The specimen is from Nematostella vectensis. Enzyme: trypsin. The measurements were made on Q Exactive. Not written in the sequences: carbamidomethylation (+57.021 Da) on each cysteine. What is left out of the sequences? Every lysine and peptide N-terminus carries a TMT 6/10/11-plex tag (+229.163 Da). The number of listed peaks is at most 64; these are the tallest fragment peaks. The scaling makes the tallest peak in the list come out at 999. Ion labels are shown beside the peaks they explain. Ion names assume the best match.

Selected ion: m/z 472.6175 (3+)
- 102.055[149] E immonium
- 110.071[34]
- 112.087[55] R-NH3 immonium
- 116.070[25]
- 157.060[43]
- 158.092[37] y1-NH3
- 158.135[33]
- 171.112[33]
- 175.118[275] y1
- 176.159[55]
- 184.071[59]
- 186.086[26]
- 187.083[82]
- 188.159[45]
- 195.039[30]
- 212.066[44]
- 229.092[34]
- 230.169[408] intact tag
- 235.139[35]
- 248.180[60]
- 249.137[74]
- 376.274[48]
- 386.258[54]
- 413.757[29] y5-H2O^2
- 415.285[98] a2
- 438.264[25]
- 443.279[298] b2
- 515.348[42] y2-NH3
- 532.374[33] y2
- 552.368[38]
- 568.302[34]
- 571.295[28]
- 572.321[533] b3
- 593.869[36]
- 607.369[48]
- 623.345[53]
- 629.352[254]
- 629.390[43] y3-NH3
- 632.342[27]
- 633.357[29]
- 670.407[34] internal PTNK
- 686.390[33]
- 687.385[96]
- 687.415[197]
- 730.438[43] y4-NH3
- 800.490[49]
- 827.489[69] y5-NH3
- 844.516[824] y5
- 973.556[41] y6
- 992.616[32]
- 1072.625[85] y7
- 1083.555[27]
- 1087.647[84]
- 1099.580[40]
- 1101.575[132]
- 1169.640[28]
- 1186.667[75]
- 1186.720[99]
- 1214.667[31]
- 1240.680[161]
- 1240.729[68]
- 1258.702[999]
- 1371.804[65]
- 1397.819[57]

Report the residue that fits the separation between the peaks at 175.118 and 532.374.
They sit 357.256 apart, and that matches lysine (K) with a TMT 6/10/11-plex tag (residue mass 357.258).

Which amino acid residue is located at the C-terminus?
R, that is, arginine.

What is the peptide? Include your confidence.
* NVEPTNKR 99%

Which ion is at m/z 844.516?
Ion y5 is the peak at m/z 844.516: the last 5 residues (PTNKR), charge 1+.